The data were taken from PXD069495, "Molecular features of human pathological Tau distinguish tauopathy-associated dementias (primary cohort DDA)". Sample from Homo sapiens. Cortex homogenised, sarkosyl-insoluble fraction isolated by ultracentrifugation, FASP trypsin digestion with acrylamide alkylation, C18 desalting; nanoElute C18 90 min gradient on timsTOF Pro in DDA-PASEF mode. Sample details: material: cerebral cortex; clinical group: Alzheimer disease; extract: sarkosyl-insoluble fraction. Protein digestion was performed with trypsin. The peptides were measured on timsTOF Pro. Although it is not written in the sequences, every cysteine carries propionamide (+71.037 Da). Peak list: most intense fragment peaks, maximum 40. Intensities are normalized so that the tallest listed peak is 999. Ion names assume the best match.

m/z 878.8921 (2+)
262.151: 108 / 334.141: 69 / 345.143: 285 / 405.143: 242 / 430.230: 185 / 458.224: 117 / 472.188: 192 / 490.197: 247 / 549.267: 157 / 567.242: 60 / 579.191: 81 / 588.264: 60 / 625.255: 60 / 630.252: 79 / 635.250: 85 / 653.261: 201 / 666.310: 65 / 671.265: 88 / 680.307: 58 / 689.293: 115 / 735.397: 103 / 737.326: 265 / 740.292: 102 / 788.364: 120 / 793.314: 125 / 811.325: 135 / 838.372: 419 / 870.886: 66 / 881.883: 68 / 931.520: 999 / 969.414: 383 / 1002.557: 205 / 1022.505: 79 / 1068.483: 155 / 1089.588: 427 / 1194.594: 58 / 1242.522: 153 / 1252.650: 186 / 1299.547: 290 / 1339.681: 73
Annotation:
| m/z | ion |
|---|---|
| 262.151 | y2 |
| 345.143 | b3 |
| 430.230 | a4 |
| 458.224 | b4 |
| 549.267 | y5 |
| 680.307 | y6 |
| 689.293 | b6 |
| 737.326 | y7 |
| 788.364 | b7 |
| 838.372 | y8 |
| 969.414 | y9 |
| 1068.483 | y10 |
| 1242.522 | y11 |
| 1299.547 | y12 |
Putative peptide: TENIGCVMTGMTADSR
Estimated confidence: very strong
Monoisotopic mass: 1755.7590 Da | Protein match: Proteasome subunit alpha type-6 (PSMA6, P60900) | Position in protein: 73-88 | Species: Homo sapiens | Neutral mass: 1755.770 Da | Specificity: one end was not made by the enzyme | Order taken from the database: T1-N3, T12-D14, S15-R16